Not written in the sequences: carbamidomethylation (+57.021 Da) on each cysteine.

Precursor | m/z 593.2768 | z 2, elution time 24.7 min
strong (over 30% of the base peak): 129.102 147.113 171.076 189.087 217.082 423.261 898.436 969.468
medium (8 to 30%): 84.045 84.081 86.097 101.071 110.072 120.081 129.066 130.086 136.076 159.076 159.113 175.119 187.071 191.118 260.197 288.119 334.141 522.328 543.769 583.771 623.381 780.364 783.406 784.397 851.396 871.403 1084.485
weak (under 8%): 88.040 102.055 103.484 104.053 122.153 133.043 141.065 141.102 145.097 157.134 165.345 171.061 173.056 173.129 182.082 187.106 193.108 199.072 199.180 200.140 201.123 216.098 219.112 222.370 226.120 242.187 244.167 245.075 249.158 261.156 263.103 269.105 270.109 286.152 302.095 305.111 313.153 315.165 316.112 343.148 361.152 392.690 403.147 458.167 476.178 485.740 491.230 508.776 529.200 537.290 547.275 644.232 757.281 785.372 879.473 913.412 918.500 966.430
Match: TDADCTVYLK
Conf.: almost certain
PTMs: only the fixed ones | Monoisotopic mass: 1184.5383 Da | Share of listed intensity explained: 57% | Protein's organism: Psylliodes chrysocephalus | Observed mass: 1184.539 Da | Order not fixed by the main ion series: T1-D2
Marked peaks: 147.113 y1 +K; 260.197 y2 +L; 423.261 y3 +Y; 522.328 y4 +V; 623.381 y5 +T; 783.406 y6 +C; 898.436 y7 +D; 969.468 y8 +A; 217.082 b2 +TD; 288.119 b3 +A; 403.147 b4 +D; 129.102 y1-H2O; 130.086 y1-NH3; 242.187 y2-H2O; 199.072 b2-H2O; 270.109 b3-H2O; 189.087 a2; 159.076 int DA-CO; 173.129 int TV-CO; 187.071 int DA; 201.123 int TV; 302.095 int DAD; 361.152 int CTV; 476.178 int DCTV; 84.081 imm(K-NH3); 86.097 imm(L/I); 88.040 imm(D); 133.043 imm(C(cam)); 136.076 imm(Y)

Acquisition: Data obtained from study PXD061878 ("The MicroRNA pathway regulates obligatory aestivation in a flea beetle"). Sampled organism(s): Psylliodes chrysocephalus. Recorded for this sample: material: whole body, adult females (pool of 4). The enzyme used for digestion was trypsin. Spectra from Q Exactive, fragmentation method HCD.